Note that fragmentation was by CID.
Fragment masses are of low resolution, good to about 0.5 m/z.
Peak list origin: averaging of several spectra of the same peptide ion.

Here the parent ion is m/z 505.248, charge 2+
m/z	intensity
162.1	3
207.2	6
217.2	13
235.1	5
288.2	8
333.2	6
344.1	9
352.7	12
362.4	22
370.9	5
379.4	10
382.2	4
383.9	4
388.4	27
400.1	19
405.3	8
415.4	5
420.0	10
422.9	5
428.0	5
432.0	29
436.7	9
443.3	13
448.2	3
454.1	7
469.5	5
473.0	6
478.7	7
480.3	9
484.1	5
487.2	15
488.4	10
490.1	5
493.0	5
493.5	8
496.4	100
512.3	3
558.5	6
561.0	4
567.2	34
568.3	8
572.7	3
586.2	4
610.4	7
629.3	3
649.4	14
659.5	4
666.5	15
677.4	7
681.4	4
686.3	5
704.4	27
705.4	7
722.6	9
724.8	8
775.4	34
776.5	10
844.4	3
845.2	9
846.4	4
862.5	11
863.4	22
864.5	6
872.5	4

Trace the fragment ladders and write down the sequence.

Precursor (2+) at m/z 505.248: neutral mass 1008.481 Da.

y series | from C-terminus | start H2O + H+ (19.018):
y2 333.2: +314.2 = a mass that would fit K/Q + W
y3 480.3: +147.1 = F
y4 567.2: +86.9 = S
y5 704.4: +137.2 = H
y6 775.4: +71.0 = A
y7 862.5: +87.1 = S
How far from the last y ion to MH+? 147.0 = F

With a proton (1.007) as the starting point, the b ladder from the N-terminus reads:
b? 235.1: +234.1 = unidentified residues
b? 443.3: +208.2 = a mass that would fit A + H
b? 677.4: +234.1 = unidentified residues
b? 863.4: +186.0 = W
Delta (MH+ - H2O - last b): 128.1 = K/Q

The matching sequence is FSAHSFWK, which has a calculated mass of 1008.482 Da. Note that the steps do not separate K from Q.

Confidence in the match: 0.99
Assigned peaks:
  496.4 p-H2O++
  567.2 y4+
  775.4 y6+
  388.4 y6++
  704.4 y5+
  863.4 b7+
  217.2 b2-H2O+
  443.3 b4+
  352.7 y5++
  862.5 y7+
  379.4 y6-H2O++
  776.5 y6+ 13C
  480.3 y3+
  288.2 b3-H2O+
  568.3 y4+ 13C
  705.4 y5+ 13C
  677.4 b6+
  333.2 y2+
  207.2 a2+
  864.5 b7+ 13C
  686.3 y5-H2O+
  235.1 b2+
  844.4 y7-H2O+
  512.3 b5-H2O+